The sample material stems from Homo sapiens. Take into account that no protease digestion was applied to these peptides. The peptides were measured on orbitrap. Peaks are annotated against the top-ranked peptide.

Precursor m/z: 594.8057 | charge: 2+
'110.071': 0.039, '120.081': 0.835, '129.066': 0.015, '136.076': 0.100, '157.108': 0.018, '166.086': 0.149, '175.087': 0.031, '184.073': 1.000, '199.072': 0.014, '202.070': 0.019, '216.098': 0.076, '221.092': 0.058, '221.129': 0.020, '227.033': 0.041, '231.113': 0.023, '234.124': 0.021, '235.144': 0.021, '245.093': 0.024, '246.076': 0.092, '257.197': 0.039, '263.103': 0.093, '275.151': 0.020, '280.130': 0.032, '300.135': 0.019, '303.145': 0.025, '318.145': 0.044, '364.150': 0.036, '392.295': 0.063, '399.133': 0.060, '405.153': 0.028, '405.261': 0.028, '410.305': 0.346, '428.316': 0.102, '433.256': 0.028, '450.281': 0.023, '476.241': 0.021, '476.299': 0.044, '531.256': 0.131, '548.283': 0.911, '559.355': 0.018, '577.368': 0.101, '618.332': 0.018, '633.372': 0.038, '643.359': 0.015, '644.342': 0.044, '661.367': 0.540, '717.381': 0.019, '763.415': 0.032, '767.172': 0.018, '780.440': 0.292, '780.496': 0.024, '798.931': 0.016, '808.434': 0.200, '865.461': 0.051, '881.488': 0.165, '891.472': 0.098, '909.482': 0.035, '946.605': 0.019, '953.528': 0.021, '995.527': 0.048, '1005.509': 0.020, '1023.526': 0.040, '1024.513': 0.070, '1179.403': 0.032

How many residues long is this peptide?
Peptide length = 9 residues.

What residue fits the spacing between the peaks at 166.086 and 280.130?
The gap is 114.044, which matches asparagine (N), residue mass 114.043.

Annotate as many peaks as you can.
166.086,y1
280.130,y2
433.256,b3
548.283,b4
661.367,b5
808.434,b6
909.482,b7
1023.526,b8
263.103,y2-NH3
364.150,y3-NH3
303.145,b2-NH3
531.256,b4-NH3
643.359,b5-H2O
644.342,b5-NH3
891.472,b7-H2O
1005.509,b8-H2O
405.261,a3
633.372,a5
780.440,a6
881.488,a7
995.527,a8
216.098,internal-TN
120.081,imm(F)
136.076,imm(Y)

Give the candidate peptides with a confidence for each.
- RYLDLFTNF - near certain, 99%

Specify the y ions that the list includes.
y1 and y2.